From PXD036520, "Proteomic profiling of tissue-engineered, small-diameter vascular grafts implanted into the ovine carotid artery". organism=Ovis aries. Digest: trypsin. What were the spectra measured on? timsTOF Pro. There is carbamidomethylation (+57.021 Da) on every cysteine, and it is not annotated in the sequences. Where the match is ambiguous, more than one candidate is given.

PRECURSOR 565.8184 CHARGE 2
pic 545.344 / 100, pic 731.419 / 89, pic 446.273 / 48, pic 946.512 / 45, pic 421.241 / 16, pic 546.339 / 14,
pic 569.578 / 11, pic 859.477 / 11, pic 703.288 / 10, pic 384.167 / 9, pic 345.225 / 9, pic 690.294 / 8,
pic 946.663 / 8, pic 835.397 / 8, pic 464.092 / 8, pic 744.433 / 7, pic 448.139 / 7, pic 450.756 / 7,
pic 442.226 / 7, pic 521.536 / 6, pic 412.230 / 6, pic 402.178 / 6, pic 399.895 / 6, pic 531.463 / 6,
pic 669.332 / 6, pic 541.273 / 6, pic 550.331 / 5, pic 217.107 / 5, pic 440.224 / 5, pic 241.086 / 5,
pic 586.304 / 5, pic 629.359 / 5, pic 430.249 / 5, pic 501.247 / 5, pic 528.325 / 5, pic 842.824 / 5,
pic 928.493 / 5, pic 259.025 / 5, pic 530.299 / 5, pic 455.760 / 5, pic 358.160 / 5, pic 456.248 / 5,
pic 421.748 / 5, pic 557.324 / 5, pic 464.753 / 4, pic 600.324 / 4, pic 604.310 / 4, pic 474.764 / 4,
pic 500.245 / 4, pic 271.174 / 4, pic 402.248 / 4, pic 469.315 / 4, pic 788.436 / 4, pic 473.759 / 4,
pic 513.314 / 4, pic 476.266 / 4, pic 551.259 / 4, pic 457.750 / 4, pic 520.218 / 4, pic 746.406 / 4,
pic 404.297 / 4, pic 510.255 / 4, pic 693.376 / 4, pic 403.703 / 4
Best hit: ALSQWVTGIR [0.99]
Mods: none
Cleavages seen: 7 of 9
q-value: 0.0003
Measured neutral mass: 1129.622 Da
Order not shown by the fragments: G8-R10
Peak annotations:
271.174,y2-NH3+
345.225,y3+
384.167,int(SQW-H2O)
402.178,int(SQW)
421.241,y7-H2O++
430.249,y7++
446.273,y4+
464.753,y8-H2O++
473.759,y8++
501.247,int(SQWV)
530.299,y9++
545.344,y5+
586.304,b5+
731.419,y6+
859.477,y7+
928.493,y8-H2O+
946.512,y8+